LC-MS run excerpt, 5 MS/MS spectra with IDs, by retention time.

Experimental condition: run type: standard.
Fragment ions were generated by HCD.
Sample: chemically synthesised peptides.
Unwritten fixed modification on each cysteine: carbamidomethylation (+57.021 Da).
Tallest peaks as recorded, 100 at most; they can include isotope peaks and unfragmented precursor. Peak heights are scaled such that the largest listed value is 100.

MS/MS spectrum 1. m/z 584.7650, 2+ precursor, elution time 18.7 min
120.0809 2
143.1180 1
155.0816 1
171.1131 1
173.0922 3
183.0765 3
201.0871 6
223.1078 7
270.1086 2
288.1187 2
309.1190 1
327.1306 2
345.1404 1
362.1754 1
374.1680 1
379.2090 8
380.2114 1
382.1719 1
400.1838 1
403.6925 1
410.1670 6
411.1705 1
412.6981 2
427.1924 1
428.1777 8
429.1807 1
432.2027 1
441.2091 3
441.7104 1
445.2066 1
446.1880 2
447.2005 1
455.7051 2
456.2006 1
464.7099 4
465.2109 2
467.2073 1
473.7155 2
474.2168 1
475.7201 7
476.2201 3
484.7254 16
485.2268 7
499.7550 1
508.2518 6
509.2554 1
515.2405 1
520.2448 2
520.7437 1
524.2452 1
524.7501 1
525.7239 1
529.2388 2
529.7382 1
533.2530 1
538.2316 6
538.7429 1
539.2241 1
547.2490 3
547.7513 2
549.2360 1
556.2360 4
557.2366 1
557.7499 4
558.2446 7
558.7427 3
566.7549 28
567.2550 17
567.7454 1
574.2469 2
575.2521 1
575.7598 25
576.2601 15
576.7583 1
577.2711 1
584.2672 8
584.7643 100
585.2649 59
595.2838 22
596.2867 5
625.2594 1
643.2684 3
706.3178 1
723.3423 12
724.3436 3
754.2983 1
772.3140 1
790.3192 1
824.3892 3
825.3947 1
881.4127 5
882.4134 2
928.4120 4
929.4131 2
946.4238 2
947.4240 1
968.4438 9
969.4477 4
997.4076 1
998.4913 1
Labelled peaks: 223.11 is y2, 379.21 is y3, 508.25 is y4, 595.28 is y5, 723.34 is y6, 362.18 is y6++, 824.39 is y7, 412.70 is y7++, 881.41 is y8, 441.21 is y8++, 968.44 is y9, 484.73 is y9++, 520.24 is y10++, 201.09 is b2, 288.12 is b3, 345.14 is b4, 446.19 is b5, 574.25 is b6, 790.32 is b8, 946.42 is b9, 473.72 is b9++, 547.25 is b10++, 577.27 is y5-H2O, 706.32 is y6-NH3, 403.69 is y7-H2O++, 432.20 is y8-H2O++, 475.72 is y9-H2O++, 183.08 is b2-H2O, 270.11 is b3-H2O, 327.13 is b4-H2O, 428.18 is b5-H2O, 556.24 is b6-H2O, 643.27 is b7-H2O, 772.31 is b8-H2O, 928.41 is b9-H2O, 464.71 is b9-H2O++, 173.09 is a2, 575.76 is p-H2O++, 584.76 is p++, 374.17 is internal SGTQ, 120.08 is F immonium, 380.21 is y3 isotope, 429.18 is b5-H2O isotope, 441.71 is y8++ isotope, 465.21 is b9-H2O++ isotope, 474.22 is b9++ isotope, 476.22 is y9-H2O++ isotope, 485.23 is y9++ isotope, 509.26 is y4 isotope, 520.74 is y10++ isotope, 547.75 is b10++ isotope, 557.24 is b6-H2O isotope, 575.25 is b6 isotope, 576.26 is p-H2O++ isotope, 576.76 is p-H2O++ 2nd isotope, 585.26 is p++ isotope, 596.29 is y5 isotope, 724.34 is y6 isotope, 825.39 is y7 isotope, 882.41 is y8 isotope, 929.41 is b9-H2O isotope, 947.42 is b9 isotope, 969.45 is y9 isotope
Candidates, best first:
1. EASGTQSERFG [99%]
Observed mass: 1167.515 Da; Order taken from the database: none

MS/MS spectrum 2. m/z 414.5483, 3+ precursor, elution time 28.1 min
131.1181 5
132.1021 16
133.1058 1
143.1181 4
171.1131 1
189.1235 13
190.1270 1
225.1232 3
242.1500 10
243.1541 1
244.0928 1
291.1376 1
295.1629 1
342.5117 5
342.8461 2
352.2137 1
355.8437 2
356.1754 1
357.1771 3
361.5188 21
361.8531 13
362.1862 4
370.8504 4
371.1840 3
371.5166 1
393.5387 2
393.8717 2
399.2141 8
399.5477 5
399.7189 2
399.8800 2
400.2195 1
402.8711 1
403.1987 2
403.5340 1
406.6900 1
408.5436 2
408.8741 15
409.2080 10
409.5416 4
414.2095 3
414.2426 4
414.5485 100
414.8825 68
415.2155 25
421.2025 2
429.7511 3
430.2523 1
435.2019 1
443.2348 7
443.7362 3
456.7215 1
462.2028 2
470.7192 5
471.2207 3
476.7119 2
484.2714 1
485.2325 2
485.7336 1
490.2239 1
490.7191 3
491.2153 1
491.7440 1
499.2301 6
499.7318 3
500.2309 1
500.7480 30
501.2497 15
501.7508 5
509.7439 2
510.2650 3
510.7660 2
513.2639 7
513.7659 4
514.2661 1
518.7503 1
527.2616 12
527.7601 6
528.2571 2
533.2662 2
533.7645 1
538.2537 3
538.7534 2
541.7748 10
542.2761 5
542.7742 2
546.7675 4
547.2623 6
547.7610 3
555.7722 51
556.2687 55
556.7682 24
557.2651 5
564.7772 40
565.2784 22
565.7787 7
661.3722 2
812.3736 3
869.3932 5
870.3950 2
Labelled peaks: 132.10 is y1, 189.12 is y2, 661.37 is y6, 443.23 is y8++, 500.75 is y9++, 564.78 is y10++, 242.15 is b2, 357.18 is b3, 291.14 is b5++, 470.72 is b8++, 527.26 is b9++, 555.77 is b10++, 171.11 is y2-H2O, 491.74 is y9-H2O++, 556.27 is y10-NH3++, 225.12 is b2-NH3, 462.20 is b8-NH3++, 518.75 is b9-NH3++, 546.77 is b10-H2O++, 547.26 is b10-NH3++, 408.54 is p-H2O+++, 408.87 is p-NH3+++, 414.55 is p+++, 244.09 is internal QD, 133.11 is y1 isotope, 190.13 is y2 isotope, 243.15 is b2 isotope, 409.21 is p-NH3+++ isotope, 409.54 is p-NH3+++ 2nd isotope, 414.88 is p+++ isotope, 415.22 is p+++ 2nd isotope, 443.74 is y8++ isotope, 471.22 is b8++ isotope, 501.25 is y9++ isotope, 501.75 is y9++ 2nd isotope, 527.76 is b9++ isotope, 528.26 is b9++ 2nd isotope, 547.76 is b10-NH3++ isotope, 556.77 is y10-NH3++ isotope, 557.27 is y10-NH3++ 2nd isotope, 565.28 is y10++ isotope, 565.78 is y10++ 2nd isotope
Candidates, best first:
1. LQDSHKACLGL [98%]
Observed mass: 1240.623 Da; Order taken from the database: S4-H5, K6-C8

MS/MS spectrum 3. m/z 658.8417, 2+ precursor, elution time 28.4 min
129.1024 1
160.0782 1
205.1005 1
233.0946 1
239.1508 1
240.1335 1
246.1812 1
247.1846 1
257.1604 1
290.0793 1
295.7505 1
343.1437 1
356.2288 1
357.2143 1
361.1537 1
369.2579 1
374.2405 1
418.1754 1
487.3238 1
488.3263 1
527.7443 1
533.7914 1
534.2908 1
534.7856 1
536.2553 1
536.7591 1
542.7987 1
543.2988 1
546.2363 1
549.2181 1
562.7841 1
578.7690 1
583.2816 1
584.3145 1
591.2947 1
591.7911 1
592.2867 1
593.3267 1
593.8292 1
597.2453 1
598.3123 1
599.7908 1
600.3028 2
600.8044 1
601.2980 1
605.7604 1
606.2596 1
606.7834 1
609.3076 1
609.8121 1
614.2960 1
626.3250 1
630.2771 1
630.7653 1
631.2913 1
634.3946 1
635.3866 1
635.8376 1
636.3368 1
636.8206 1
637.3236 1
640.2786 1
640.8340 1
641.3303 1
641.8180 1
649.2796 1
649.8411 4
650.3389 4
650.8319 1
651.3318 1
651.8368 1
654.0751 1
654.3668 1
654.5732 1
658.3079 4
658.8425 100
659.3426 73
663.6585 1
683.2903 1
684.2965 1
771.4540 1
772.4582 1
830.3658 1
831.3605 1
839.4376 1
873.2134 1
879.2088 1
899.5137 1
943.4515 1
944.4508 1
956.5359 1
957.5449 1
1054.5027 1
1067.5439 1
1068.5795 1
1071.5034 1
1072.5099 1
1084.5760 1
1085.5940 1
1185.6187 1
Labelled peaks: 246.18 is y2, 374.24 is y3, 487.32 is y4, 634.39 is y5, 771.45 is y6, 899.51 is y7, 956.54 is y8, 1084.58 is y9, 542.80 is y9++, 1185.62 is y10, 593.33 is y10++, 233.09 is b2, 361.15 is b3, 418.18 is b4, 546.24 is b5, 683.29 is b6, 830.37 is b7, 943.45 is b8, 1071.50 is b9, 536.26 is b9++, 600.30 is b10++, 356.23 is y3-H2O, 357.21 is y3-NH3, 1067.54 is y9-NH3, 534.29 is y9-NH3++, 584.31 is y10-H2O++, 343.14 is b3-H2O, 527.74 is b9-NH3++, 591.29 is b10-H2O++, 591.79 is b10-NH3++, 205.10 is a2, 649.84 is p-H2O++, 650.34 is p-NH3++, 658.84 is p++, 257.16 is internal QK, 247.18 is y2 isotope, 488.33 is y4 isotope, 536.76 is b9++ isotope, 543.30 is y9++ isotope, 593.83 is y10++ isotope, 600.80 is b10++ isotope, 659.34 is p++ isotope, 684.30 is b6 isotope, 772.46 is y6 isotope, 944.45 is b8 isotope, 957.54 is y8 isotope, 1072.51 is b9 isotope
Candidates, best first:
1. MTQGQHFLQKV [99%]
Observed mass: 1315.669 Da; Order taken from the database: none

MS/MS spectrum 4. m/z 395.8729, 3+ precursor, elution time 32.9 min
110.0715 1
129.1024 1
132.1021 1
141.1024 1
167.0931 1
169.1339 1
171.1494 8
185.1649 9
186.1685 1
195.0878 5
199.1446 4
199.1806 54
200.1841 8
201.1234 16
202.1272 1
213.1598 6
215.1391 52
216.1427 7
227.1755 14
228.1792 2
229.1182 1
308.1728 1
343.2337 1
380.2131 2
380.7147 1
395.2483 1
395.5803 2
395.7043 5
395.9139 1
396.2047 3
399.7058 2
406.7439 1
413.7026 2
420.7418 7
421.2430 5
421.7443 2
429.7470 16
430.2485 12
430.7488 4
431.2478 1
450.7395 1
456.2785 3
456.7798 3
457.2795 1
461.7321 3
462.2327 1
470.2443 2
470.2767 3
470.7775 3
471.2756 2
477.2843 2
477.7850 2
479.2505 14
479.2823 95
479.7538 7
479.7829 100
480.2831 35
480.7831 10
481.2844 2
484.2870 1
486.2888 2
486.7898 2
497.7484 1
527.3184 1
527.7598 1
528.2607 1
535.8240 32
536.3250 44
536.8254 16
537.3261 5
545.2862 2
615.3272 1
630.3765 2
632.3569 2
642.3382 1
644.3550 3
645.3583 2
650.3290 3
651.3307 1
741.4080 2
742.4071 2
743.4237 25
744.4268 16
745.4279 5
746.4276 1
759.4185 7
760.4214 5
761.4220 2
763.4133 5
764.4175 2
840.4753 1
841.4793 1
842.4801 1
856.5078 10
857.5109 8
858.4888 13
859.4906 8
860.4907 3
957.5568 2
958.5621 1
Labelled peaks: 132.10 is y1, 650.33 is y5, 763.41 is y6, 450.74 is y7++, 479.25 is y8++, 229.12 is b2, 527.76 is b9++, 215.14 is y2-H2O, 470.24 is y8-H2O++, 201.12 is a2, 110.07 is H immonium, 202.13 is a2 isotope, 216.14 is y2-H2O isotope, 479.75 is y8++ isotope, 528.26 is b9++ isotope, 651.33 is y5 isotope, 764.42 is y6 isotope
Candidates, best first:
1. DIGHLTRCTL [99%]
Observed mass: 1184.597 Da; Order taken from the database: D1-I2, T6-T9

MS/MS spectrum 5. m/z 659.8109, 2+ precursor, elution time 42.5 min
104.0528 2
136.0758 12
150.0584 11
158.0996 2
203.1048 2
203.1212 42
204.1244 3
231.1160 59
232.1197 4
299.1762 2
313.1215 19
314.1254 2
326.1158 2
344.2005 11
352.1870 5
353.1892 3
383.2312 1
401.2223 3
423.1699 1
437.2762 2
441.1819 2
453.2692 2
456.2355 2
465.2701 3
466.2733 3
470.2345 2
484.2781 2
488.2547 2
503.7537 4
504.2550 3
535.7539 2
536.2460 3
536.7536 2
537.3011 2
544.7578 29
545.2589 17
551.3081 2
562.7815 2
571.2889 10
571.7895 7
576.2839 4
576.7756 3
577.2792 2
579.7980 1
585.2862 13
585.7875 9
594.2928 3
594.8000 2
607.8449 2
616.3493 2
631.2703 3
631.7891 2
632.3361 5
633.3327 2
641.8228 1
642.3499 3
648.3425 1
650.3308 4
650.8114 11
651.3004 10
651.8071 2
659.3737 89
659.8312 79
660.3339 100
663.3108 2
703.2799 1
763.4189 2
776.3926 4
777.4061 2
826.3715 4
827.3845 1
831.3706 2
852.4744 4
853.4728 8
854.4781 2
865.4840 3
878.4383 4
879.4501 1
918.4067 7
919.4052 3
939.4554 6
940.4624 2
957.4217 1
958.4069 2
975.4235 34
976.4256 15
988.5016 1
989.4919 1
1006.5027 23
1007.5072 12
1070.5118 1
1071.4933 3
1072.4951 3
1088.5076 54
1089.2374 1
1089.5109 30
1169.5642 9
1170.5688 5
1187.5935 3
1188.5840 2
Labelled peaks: 150.06 is y1, 313.12 is y2, 441.18 is y3, 703.28 is y5, 831.37 is y6, 918.41 is y7, 975.42 is y8, 1088.51 is y9, 544.76 is y9++, 594.29 is y10++, 231.12 is b2, 344.20 is b3, 401.22 is b4, 488.25 is b5, 616.35 is b6, 763.42 is b7, 878.44 is b8, 1006.50 is b9, 503.75 is b9++, 1169.56 is b10, 585.29 is b10++, 423.17 is y3-H2O, 957.42 is y8-H2O, 958.41 is y8-NH3, 535.75 is y9-H2O++, 536.25 is y9-NH3++, 988.50 is b9-H2O, 576.28 is b10-H2O++, 576.78 is b10-NH3++, 203.12 is a2, 650.81 is p-H2O++, 651.30 is p-NH3++, 104.05 is M immonium, 136.08 is Y immonium, 204.12 is a2 isotope, 232.12 is b2 isotope, 314.13 is y2 isotope, 504.26 is b9++ isotope, 545.26 is y9++ isotope, 577.28 is b10-NH3++ isotope, 585.79 is b10++ isotope, 594.80 is y10++ isotope, 651.81 is p-NH3++ isotope, 919.41 is y7 isotope, 976.43 is y8 isotope, 1007.51 is b9 isotope, 1089.51 is y9 isotope, 1170.57 is b10 isotope
Candidates, best first:
1. MVIGSKFDQYM [99%]
Observed mass: 1317.607 Da; Order taken from the database: none